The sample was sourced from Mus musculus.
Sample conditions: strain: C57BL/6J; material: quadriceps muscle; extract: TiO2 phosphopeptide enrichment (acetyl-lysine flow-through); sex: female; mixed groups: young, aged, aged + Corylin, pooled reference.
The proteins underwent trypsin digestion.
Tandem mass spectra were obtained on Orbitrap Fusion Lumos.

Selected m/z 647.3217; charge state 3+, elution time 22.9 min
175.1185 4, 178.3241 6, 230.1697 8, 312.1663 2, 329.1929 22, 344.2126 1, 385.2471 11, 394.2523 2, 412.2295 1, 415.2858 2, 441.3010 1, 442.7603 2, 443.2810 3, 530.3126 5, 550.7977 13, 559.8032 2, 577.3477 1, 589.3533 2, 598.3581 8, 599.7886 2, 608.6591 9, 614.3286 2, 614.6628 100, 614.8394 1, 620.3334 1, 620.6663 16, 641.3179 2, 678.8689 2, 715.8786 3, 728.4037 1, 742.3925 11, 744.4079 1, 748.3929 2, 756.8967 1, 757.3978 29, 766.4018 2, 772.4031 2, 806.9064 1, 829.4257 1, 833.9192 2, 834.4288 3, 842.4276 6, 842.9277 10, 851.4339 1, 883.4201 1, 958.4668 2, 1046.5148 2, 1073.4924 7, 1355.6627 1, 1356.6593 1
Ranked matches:
1. [TMT6plex]-GGVSPDSEDK[TMT6plex]T[Phospho]PGR [99%]
Share of listed intensity explained: 73%
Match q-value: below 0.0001
From protein: WW domain binding protein 1-like (Wbp1l, Q8BGW2)
Organism: Mus musculus
Measured neutral mass: 1938.943 Da
Order taken from the database: G1-G2, P5-D6, P12-G13
Peak assignments: 175.1185 y1, 329.1929 y3, 599.7886 y8^2, 344.2126 b2, 443.2810 b3, 530.3126 b4, 742.3925 b6, 829.4257 b7, 958.4668 b8, 1073.4924 b9, 715.8786 b10^2, 883.4201 b13^2, 312.1663 y3-NH3, 412.2295 y4-H3PO4, 385.2471 y5-H3PO4^2, 442.7603 y6-H3PO4^2, 550.7977 y8-H3PO4^2, 757.3978 b11-H3PO4^2, 834.4288 b13-H3PO4^2, 415.2858 a3, 614.6628 p-H3PO4^3, 641.3179 p-H2O^3, 230.1697 intact tag